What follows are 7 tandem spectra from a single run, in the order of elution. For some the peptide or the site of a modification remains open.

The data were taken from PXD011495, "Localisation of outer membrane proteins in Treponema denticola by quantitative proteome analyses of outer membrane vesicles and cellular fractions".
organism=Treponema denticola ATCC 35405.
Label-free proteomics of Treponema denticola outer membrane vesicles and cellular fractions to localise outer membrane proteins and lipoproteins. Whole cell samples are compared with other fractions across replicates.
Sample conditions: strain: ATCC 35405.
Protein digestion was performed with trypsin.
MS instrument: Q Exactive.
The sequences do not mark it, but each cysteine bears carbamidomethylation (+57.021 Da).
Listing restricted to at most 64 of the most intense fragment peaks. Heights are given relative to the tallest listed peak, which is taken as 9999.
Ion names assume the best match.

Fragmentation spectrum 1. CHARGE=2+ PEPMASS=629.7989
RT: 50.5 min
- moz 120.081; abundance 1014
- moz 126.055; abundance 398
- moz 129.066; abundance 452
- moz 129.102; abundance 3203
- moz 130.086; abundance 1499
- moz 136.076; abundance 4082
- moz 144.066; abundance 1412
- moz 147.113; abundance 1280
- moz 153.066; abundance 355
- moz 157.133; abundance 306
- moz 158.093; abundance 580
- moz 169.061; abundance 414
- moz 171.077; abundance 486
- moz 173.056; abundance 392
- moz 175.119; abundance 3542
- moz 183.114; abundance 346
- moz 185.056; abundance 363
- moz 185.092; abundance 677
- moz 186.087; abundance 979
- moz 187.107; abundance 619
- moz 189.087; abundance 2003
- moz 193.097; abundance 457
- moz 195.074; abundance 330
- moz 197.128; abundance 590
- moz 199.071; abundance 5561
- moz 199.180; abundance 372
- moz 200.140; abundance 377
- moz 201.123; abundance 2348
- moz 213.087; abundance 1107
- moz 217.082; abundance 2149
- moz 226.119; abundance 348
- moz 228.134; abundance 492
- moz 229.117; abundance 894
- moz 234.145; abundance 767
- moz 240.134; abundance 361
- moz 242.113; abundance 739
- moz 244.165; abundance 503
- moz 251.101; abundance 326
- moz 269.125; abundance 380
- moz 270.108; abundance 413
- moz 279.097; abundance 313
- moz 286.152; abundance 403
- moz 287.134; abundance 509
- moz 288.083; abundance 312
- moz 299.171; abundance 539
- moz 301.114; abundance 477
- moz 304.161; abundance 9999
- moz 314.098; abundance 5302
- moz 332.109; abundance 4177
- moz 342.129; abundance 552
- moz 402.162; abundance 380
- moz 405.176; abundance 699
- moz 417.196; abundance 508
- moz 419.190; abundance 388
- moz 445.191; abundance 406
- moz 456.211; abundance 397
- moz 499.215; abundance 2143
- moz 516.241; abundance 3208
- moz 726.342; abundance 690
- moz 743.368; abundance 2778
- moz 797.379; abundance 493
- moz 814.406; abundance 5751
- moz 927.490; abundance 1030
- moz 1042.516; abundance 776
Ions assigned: 175.119 y(1); 304.161 y(2); 419.190 y(3); 516.241 y(4); 814.406 y(7); 927.490 y(8); 1042.516 y(9); 217.082 b(2); 332.109 b(3); 445.191 b(4); 158.093 y(1)-NH3; 286.152 y(2)-H2O; 287.134 y(2)-NH3; 402.162 y(3)-NH3; 499.215 y(4)-NH3; 797.379 y(7)-NH3; 199.071 b(2)-H2O; 314.098 b(3)-H2O; 189.087 a(2); 417.196 a(4); 185.092 int PD-CO; 186.087 int AN; 200.140 int NL-CO; 201.123 int DI-CO; 213.087 int PD; 228.134 int NL; 229.117 int DI; 299.171 int IAN; 342.129 int PDE
Peptide call: DTDIANLPDER (very strong, 99%)
Cleavages seen: 7 of 10 | Cleavage: one end was not made by the enzyme

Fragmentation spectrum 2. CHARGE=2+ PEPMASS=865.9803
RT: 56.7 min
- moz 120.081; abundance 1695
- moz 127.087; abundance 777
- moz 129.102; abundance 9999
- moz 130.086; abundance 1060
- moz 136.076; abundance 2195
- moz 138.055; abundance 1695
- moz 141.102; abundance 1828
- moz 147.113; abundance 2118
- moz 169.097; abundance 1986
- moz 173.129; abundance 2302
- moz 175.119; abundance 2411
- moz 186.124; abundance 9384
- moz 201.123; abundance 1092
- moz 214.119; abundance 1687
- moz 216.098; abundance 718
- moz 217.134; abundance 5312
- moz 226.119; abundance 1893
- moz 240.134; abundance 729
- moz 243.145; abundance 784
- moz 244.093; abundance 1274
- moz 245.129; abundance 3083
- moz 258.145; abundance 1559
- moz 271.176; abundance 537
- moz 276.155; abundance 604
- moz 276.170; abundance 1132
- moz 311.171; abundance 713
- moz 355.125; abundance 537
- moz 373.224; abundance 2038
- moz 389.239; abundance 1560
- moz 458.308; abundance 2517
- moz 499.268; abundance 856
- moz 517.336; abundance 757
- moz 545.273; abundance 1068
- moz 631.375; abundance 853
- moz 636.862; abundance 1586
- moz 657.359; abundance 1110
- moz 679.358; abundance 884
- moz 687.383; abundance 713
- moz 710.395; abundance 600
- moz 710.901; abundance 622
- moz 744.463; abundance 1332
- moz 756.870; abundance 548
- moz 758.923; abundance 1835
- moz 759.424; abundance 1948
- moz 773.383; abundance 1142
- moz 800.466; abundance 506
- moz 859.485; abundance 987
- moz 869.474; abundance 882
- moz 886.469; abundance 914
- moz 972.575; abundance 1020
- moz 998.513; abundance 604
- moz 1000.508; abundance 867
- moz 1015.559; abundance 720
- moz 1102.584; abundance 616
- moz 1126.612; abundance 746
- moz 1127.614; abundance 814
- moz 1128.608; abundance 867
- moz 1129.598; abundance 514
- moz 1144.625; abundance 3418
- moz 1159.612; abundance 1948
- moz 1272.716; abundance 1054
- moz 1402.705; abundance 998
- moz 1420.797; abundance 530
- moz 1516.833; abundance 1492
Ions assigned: 147.113 y(1); 276.155 y(2); 389.239 y(3); 517.336 y(4); 631.375 y(5); 744.463 y(6); 859.485 y(7); 972.575 y(8); 1144.625 y(10); 1272.716 y(11); 636.862 y(11)^2; 710.395 y(12)^2; 1516.833 y(13); 758.923 y(13)^2; 214.119 b(2); 311.171 b(3); 129.102 y(1)-H2O; 130.086 y(1)-NH3; 258.145 y(2)-H2O; 1126.612 y(10)-H2O; 186.124 a(2); 373.224 int PFK; 545.273 int PFKGD; 120.081 imm F; 710.901 y(12)^2 13C; 759.424 y(13)^2 13C; 1127.614 y(10)-H2O 13C; 1128.608 y(10)-H2O 13C2
Peptide call: NVPFKGDIDLNKLEK via the M+1 peak (very strong, 99%)
Cleavages seen: 12 of 14

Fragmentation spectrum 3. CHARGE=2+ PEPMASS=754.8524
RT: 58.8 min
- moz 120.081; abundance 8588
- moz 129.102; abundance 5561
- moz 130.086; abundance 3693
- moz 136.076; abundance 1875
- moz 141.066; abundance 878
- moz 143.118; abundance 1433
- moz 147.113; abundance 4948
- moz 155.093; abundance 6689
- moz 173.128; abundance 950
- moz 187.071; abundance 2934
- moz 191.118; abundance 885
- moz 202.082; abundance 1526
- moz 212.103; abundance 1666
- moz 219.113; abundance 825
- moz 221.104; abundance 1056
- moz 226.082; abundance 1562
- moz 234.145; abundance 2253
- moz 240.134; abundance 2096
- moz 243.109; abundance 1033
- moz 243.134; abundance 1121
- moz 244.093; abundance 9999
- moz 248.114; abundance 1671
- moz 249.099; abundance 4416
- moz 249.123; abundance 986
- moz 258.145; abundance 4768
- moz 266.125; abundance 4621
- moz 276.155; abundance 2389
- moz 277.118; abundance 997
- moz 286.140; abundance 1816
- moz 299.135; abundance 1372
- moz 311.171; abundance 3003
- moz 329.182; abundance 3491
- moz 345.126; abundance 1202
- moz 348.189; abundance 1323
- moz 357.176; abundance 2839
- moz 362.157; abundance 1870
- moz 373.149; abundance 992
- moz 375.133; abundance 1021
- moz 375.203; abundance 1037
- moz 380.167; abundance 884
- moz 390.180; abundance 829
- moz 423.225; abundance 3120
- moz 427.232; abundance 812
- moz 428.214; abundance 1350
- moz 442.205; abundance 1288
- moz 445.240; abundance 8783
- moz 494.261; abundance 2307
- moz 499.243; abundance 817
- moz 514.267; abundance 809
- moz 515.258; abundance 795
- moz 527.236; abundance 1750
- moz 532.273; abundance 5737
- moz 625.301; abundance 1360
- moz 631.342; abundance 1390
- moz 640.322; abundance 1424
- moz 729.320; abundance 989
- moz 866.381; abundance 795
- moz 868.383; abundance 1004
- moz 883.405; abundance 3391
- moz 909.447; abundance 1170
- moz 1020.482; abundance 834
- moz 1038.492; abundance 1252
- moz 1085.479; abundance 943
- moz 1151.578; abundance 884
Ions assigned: 147.113 y(1); 276.155 y(2); 423.225 y(3); 494.261 y(4); 625.301 y(5); 868.383 y(7); 266.125 b(2); 380.167 b(3); 527.236 b(4); 640.322 b(5); 883.405 b(7); 442.205 b(7)^2; 1085.479 b(9); 129.102 y(1)-H2O; 130.086 y(1)-NH3; 258.145 y(2)-H2O; 248.114 b(2)-H2O; 249.099 b(2)-NH3; 362.157 b(3)-H2O; 866.381 b(7)-NH3; 499.243 a(4); 357.176 int LNE; 375.133 int NEM; 375.203 int NFL; 390.180 int QNF; 120.081 imm F
Peptide call: HQNFLNEMAFEK via the M+1 peak (very strong, 99%)
Cleavages seen: 9 of 11

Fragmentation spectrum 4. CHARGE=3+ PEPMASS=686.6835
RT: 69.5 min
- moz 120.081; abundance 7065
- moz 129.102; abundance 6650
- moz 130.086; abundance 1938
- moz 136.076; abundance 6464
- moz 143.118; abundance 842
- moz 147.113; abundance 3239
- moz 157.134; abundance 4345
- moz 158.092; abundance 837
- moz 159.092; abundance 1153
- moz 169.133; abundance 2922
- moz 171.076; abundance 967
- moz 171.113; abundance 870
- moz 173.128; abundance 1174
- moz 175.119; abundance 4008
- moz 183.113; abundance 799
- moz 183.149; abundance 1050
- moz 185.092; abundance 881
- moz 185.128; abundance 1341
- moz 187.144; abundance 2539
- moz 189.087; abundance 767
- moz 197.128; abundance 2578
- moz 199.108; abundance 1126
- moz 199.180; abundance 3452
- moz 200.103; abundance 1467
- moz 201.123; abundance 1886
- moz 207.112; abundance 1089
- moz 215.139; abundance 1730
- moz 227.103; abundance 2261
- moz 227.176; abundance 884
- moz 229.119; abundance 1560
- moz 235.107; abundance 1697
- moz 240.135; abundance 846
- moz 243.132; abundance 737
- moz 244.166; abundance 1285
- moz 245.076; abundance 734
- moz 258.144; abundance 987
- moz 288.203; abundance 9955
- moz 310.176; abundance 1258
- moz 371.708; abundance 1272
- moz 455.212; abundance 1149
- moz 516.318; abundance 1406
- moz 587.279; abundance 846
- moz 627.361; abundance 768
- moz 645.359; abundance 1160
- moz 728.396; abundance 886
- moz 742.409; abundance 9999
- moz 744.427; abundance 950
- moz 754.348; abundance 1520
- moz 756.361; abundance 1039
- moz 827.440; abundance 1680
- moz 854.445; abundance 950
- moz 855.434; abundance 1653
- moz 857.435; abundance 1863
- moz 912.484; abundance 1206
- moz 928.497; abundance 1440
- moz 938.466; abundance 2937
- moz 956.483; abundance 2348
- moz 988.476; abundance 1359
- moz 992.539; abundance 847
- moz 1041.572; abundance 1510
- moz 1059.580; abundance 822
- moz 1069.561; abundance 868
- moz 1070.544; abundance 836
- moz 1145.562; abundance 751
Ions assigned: 175.119 y(1); 288.203 y(2); 516.318 y(4); 645.359 y(5); 742.409 y(6); 371.708 y(6)^2; 857.435 y(7); 988.476 y(8); 185.128 b(2); 756.361 b(7); 855.434 b(8); 956.483 b(9); 1069.561 b(10); 158.092 y(1)-NH3; 938.466 b(9)-H2O; 157.134 a(2); 827.440 a(8); 1041.572 a(10); 240.135 int GVT-H2O; 258.144 int GVT; 455.212 int DPEL
Peptide call: AIENRDGVTIMDPELDLR via the M+1 peak (very strong, 99%)
Cleavages seen: 11 of 17

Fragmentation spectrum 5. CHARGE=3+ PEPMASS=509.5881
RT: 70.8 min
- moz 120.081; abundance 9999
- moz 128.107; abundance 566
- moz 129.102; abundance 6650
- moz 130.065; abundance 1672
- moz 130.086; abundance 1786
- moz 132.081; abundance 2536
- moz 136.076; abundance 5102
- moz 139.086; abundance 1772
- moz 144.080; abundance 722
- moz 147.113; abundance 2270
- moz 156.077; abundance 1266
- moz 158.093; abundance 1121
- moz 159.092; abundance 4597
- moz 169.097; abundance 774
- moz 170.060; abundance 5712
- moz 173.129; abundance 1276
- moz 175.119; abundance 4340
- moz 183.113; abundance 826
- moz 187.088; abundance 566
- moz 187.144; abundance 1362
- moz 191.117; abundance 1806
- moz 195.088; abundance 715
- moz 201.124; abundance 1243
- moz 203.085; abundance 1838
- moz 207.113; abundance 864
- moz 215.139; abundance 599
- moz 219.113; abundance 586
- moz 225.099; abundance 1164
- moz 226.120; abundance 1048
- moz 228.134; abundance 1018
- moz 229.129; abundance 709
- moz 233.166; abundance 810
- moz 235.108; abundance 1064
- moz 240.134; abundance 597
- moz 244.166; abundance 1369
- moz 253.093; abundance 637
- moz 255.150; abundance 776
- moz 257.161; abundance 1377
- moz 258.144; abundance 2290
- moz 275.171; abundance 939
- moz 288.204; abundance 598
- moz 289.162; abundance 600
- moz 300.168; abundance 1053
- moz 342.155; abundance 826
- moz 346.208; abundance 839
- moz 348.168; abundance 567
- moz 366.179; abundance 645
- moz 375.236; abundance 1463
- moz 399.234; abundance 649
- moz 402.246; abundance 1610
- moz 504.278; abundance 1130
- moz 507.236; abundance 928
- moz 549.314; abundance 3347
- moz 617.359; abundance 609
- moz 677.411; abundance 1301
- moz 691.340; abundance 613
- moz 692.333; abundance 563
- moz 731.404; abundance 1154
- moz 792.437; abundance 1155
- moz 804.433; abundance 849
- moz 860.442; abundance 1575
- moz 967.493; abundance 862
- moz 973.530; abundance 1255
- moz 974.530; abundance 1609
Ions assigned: 175.119 y(1); 289.162 y(2); 402.246 y(3); 549.314 y(4); 677.411 y(5); 792.437 y(6); 158.093 y(1)-NH3; 504.278 int LDKF; 120.081 imm F
Peptide call: M(ox)MINDLDKFLNR via the M+1 peak (weak, 50%) / MM(ox)INDLDKFLNR via the M+1 peak (weak, 50%)

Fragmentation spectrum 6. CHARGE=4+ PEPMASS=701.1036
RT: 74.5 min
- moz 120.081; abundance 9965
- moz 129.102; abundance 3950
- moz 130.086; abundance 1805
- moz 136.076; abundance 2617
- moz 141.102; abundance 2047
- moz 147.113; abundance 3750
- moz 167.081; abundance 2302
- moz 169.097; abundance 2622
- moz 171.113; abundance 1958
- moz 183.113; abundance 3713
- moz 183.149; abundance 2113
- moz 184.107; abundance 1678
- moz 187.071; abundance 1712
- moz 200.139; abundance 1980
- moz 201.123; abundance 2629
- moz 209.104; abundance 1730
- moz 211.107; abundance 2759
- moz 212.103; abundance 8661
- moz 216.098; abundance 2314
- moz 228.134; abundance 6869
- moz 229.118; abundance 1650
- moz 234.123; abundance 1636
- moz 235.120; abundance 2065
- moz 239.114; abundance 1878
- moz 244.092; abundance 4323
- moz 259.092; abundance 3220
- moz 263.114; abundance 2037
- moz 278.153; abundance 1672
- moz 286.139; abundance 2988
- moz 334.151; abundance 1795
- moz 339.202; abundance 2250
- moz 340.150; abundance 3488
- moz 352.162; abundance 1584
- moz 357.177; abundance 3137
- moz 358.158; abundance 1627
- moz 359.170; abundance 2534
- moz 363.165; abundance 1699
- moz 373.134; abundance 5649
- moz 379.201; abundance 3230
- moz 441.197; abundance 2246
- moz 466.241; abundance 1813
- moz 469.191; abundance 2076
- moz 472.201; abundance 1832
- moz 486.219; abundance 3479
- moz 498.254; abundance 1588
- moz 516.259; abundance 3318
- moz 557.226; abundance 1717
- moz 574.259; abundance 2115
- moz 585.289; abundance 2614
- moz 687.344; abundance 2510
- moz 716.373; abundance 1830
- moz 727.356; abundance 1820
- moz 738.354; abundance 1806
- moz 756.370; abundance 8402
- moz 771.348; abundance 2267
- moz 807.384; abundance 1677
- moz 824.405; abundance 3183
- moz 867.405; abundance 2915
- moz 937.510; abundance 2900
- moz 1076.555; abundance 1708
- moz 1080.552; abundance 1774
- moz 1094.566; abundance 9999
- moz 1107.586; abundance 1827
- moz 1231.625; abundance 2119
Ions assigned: 147.113 y(1); 278.153 y(2); 379.201 y(3); 516.259 y(4); 756.370 y(6); 1094.566 y(9); 1231.625 y(10); 228.134 b(2); 357.177 b(3); 486.219 b(4); 585.289 b(5); 771.348 b(7); 129.102 y(1)-H2O; 130.086 y(1)-NH3; 498.254 y(4)-H2O; 738.354 y(6)-H2O; 1076.555 y(9)-H2O; 211.107 b(2)-NH3; 340.150 b(3)-NH3; 469.191 b(4)-NH3; 867.405 b(8)-NH3; 200.139 a(2); 171.113 int VA; 184.107 int PN-CO; 187.071 int AD; 201.123 int EV-CO; 212.103 int PN; 216.098 int TN; 229.118 int EV; 235.120 int HP; 239.114 int HT; 244.092 int NE; 259.092 int EE; 286.139 int VAD; 339.202 int PLQ; 358.158 int EEV; 359.170 int PNF; 363.165 int NFT; 373.134 int NEE; 466.241 int TNIH; 472.201 int NEEV; 574.259 int PNFTN; 687.344 int PNFTNI; 716.373 int PLQPE(me)H; 120.081 imm F
Peptide call: LNEEVADLPNFTNIHPLQPE(me)HTMK (strong, 90%)
Cleavages seen: 12 of 23

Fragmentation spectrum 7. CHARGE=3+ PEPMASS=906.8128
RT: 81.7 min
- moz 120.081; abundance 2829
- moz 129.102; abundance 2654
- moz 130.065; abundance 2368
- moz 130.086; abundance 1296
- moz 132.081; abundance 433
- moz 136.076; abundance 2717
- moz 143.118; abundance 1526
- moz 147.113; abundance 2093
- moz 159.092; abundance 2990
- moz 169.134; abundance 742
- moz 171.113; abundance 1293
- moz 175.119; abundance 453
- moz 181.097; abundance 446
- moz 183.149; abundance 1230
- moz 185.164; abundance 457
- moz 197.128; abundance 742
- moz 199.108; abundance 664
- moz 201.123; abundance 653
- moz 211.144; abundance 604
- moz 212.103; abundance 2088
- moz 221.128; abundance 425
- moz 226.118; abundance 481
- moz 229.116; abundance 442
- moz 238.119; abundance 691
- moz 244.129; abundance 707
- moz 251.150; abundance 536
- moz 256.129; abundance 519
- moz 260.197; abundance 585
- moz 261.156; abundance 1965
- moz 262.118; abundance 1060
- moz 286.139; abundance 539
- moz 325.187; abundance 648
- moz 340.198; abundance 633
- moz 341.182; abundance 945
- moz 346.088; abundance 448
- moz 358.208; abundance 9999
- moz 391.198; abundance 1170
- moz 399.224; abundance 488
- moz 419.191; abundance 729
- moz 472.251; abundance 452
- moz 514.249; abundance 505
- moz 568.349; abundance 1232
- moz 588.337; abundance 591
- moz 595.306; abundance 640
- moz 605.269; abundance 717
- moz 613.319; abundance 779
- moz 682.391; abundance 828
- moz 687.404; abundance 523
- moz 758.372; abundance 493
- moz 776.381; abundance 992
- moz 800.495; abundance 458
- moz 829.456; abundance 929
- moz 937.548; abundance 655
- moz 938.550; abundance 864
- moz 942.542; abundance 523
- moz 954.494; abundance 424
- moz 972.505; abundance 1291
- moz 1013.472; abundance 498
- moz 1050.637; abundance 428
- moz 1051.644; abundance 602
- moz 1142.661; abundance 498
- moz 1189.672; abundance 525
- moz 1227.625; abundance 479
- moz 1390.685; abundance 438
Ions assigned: 147.113 y(1); 261.156 y(2); 358.208 y(3); 568.349 y(5); 682.391 y(6); 829.456 y(7); 942.542 y(8); 1142.661 y(10); 286.139 b(2); 399.224 b(3); 514.249 b(4); 613.319 b(5); 776.381 b(6); 972.505 b(8); 1227.625 b(11); 1390.685 b(12); 129.102 y(1)-H2O; 130.086 y(1)-NH3; 244.129 y(2)-NH3; 340.198 y(3)-H2O; 341.182 y(3)-NH3; 595.306 b(5)-H2O; 758.372 b(6)-H2O; 954.494 b(8)-H2O; 169.134 int PV-CO; 171.113 int PT-CO; 181.097 int PT-H2O; 183.149 int PI-CO; 197.128 int PV; 199.108 int PT; 201.123 int SL; 211.144 int PI; 212.103 int NP; 238.119 int PTG-H2O; 256.129 int PTG; 262.118 int FN; 325.187 int NPI; 419.191 int PTGY; 605.269 int PTGYW; 120.081 imm F; 136.076 imm Y; 159.092 imm W
Peptide call: (ac)-DKIDVYPVPTGYWSLLFNPIPNK (strong, 85%)
Cleavages seen: 16 of 22